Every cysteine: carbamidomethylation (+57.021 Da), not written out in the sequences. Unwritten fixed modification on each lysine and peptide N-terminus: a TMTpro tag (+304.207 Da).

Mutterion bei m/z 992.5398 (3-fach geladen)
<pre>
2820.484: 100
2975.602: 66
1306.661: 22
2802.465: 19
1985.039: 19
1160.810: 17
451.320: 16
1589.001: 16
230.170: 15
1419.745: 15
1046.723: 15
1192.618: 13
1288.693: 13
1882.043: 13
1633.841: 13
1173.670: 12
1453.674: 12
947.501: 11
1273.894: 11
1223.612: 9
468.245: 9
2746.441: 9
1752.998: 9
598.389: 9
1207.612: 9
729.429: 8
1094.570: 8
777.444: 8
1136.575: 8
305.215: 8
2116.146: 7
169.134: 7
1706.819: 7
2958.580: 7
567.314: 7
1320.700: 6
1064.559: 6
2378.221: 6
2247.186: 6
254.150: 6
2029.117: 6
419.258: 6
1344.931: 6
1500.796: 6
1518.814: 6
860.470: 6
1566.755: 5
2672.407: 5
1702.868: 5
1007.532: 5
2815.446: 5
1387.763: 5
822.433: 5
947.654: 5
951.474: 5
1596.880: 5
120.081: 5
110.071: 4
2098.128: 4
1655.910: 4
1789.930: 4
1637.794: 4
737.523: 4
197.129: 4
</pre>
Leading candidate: NTTGVTEEALKEFSMMFK
Certainty: secure
Modifications: only the fixed ones | Precursor error: +0.3 ppm | Explained intensity: 35% | Bonds covered: 14 of 17 | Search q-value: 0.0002 | Precursor neutral mass: 2974.598 Da | Stretches of unproven order: T2-V5
Explained peaks:
2975.60,precursor+
451.32,y1+
1882.04,b12+
947.50,y5+
1223.61,y7+
1753.00,b11+
598.39,y2+
1207.61,b9+
729.43,y3+
1094.57,y6+
777.44,b5+
1136.58,b8+
305.22,cleaved tag
2116.15,b14+
1320.70,b10+
2378.22,b16+
2247.19,b15+
2029.12,b13+
419.26,b1+
860.47,y4+
1007.53,b7+
120.08,immonium F
2098.13,y12+
1655.91,y8+

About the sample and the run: Sample species: Rattus norvegicus. Recorded for this sample: material: hippocampus; time: young adult (8 weeks old at start); tmt mix: ethanol gavage and water gavage rats; fraction: 9. Cleavage enzyme: trypsin. For these measurements the instrument was Q Exactive HF.